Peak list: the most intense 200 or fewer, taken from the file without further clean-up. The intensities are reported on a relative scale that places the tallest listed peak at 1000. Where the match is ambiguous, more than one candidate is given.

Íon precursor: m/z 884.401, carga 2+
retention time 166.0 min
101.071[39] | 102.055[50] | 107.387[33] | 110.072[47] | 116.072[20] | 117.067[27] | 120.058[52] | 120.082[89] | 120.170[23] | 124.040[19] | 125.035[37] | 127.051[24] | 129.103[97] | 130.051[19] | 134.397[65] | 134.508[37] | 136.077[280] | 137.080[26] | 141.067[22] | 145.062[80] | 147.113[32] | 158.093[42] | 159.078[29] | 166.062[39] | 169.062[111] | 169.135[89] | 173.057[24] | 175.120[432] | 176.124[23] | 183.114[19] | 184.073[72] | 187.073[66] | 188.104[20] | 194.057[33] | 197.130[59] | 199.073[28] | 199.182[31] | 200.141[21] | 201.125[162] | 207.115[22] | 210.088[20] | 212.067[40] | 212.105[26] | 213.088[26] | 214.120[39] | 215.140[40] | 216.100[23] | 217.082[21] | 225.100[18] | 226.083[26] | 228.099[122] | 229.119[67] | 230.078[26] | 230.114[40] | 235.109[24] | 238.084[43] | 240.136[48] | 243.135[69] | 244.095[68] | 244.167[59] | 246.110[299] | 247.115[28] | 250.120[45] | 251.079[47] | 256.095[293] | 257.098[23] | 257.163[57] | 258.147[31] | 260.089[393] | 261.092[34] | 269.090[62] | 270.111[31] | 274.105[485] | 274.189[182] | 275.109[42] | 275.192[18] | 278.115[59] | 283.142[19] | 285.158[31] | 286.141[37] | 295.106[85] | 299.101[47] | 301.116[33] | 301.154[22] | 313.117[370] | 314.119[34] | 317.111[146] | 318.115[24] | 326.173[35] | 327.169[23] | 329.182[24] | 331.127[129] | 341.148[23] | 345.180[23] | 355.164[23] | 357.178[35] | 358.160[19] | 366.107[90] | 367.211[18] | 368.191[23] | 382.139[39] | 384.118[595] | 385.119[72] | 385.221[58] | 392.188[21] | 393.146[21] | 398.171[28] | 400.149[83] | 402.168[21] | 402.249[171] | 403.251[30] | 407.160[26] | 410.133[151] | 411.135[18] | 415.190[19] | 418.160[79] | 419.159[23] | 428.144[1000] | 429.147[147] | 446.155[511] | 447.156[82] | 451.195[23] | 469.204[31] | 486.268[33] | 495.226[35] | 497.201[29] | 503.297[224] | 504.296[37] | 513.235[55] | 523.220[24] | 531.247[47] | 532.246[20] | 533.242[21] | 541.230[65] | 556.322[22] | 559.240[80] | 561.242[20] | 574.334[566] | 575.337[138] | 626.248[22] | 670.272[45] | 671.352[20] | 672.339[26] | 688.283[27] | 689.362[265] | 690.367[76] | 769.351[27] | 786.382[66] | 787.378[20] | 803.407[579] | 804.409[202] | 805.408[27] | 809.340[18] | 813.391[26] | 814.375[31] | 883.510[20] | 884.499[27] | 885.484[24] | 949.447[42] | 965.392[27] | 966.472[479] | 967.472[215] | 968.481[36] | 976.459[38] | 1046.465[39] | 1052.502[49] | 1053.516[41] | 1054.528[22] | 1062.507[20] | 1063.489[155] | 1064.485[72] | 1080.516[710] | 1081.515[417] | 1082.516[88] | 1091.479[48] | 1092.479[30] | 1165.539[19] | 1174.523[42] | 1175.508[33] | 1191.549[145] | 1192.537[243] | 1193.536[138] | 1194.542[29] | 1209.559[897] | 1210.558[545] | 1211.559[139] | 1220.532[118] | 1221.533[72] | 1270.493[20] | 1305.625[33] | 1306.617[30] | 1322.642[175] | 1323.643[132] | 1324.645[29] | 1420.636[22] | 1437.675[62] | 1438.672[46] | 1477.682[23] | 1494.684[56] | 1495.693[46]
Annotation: imm Q 101.071; a1 102.055; internal GS-CO 117.067; internal GS-H2O 127.051; b1 130.051; imm Y 136.077; imm Y isotope 137.080; internal GS 145.062; y1-NH3 158.093; a2 159.078; b2-H2O 169.062; internal GD 173.057; y1 175.120; y1 isotope 176.124; b2 187.073; internal DI-CO 201.125; internal TQ-H2O 212.105; internal IE-CO 215.140; internal EN-CO 216.100; internal EN-H2O 226.083; internal DI 229.119; internal ND 230.078; internal TQ 230.114; internal IE 243.135; internal EN 244.095; a3 246.110; a3 isotope 247.115; internal NY-CO 250.120; b3-H2O 256.095; b3-H2O isotope 257.098; y2-NH3 257.163; internal SGD 260.089; internal SGD isotope 261.092; b3 274.105; y2 274.189; b3 isotope 275.109; y2 isotope 275.192; internal NY 278.115; internal ATQ-H2O 283.142; internal GDI 286.141; internal NDA 301.116; internal ATQ 301.154; b4-H2O 313.117; b4-H2O isotope 314.119; internal GSGD 317.111; internal GSGD isotope 318.115; internal TQV 329.182; b4 331.127; internal IEN 357.178; internal DIE 358.160; y3-NH3 385.221; y3 402.249; y3 isotope 403.251; internal ENY 407.160; a5 418.160; a5 isotope 419.159; b5-H2O 428.144; b5-H2O isotope 429.147; b5 446.155; b5 isotope 447.156; y4-NH3 486.268; y4 503.297; y4 isotope 504.296; a6 531.247; a6 isotope 532.246; b6-H2O 541.230; y5-H2O 556.322; b6 559.240; y5 574.334; y5 isotope 575.337; b7-H2O 670.272; y6-H2O 671.352; y6-NH3 672.339; b7 688.283; y6 689.362; y6 isotope 690.367; y7-NH3 786.382; y7 803.407; y7 isotope 804.409; y7 2nd isotope 805.408; y8-NH3 949.447; b9 965.392; y8 966.472; y8 isotope 967.472; y8 2nd isotope 968.481; y9-H2O 1062.507; y9-NH3 1063.489; y9-NH3 isotope 1064.485; y9 1080.516; y9 isotope 1081.515; y9 2nd isotope 1082.516; y10-H2O 1191.549; y10-NH3 1192.537; y10-NH3 isotope 1193.536; y10-NH3 2nd isotope 1194.542; y10 1209.559; y10 isotope 1210.558; y10 2nd isotope 1211.559; y11-NH3 1305.625; y11-NH3 isotope 1306.617; y11 1322.642; y11 isotope 1323.643; y11 2nd isotope 1324.645; y12-NH3 1420.636; y12 1437.675; y12 isotope 1438.672; y13 1494.684; y13 isotope 1495.693
Possible sequences:
1. [Formyl]-TGSGDIENYNDATQVR | highly likely, 85%
Chemical formula: C71H110N22O31 | Bond coverage: 15 of 15

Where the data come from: Fecal samples from existing datasets; LC-MS/MS data-dependent label-free acquisition on Orbitrap instruments, no subcellular or offline peptide fractionation; preparation per original studies. Proteolysis was carried out with trypsin. Fragmentation by HCD; spectra measured on orbitrap.